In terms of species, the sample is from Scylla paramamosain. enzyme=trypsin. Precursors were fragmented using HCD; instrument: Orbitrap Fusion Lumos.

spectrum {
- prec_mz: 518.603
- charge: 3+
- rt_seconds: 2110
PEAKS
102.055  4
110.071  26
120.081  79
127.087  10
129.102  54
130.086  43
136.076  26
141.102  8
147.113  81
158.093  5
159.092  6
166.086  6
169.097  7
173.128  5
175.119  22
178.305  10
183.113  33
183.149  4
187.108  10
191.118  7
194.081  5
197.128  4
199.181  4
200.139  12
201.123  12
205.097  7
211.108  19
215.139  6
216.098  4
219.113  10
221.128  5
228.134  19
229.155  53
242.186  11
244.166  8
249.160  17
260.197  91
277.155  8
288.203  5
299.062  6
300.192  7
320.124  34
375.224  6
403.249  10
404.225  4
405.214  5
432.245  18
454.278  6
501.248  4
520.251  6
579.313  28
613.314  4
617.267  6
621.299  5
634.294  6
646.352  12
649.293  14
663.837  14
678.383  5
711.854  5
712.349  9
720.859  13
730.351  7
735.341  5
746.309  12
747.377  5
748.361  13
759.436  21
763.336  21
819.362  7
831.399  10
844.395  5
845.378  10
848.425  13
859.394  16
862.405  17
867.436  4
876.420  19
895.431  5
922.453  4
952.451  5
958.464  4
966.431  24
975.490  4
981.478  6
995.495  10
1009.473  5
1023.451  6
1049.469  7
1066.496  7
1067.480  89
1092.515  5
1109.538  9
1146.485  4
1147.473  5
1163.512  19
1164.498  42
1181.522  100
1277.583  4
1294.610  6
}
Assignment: LNTFRDEVFGDIK
ID confidence: 0.99
Modifications: none | Elemental formula: C70H108N18O22 | Monoisotopic mass: 1552.7886 Da | Matched intensity: 42% | Protein: Laminin subunit gamma-1 (O3P69_006102, A0AAW0U5X4) | Species: Scylla paramamosain | Neutral mass: 1552.787 Da | Residues whose order the peaks leave open: F4-R5
Peaks accounted for: 147.113 = y1 | 260.197 = y2 | 375.224 = y3 | 432.245 = y4 | 579.313 = y5 | 678.383 = y6 | 922.453 = y8 | 613.314 = y10++ | 663.837 = y11++ | 720.859 = y12++ | 228.134 = b2 | 747.377 = b6 | 876.420 = b7 | 975.490 = b8 | 1294.610 = b11 | 129.102 = y1-H2O | 130.086 = y1-NH3 | 242.186 = y2-H2O | 711.854 = y12-H2O++ | 712.349 = y12-NH3++ | 211.108 = b2-NH3 | 730.351 = b6-NH3 | 859.394 = b7-NH3 | 958.464 = b8-NH3 | 1277.583 = b11-NH3 | 200.139 = a2 | 848.425 = a7 | 320.124 = FGD internal | 520.251 = TFRD internal | 102.055 = imm E | 120.081 = imm F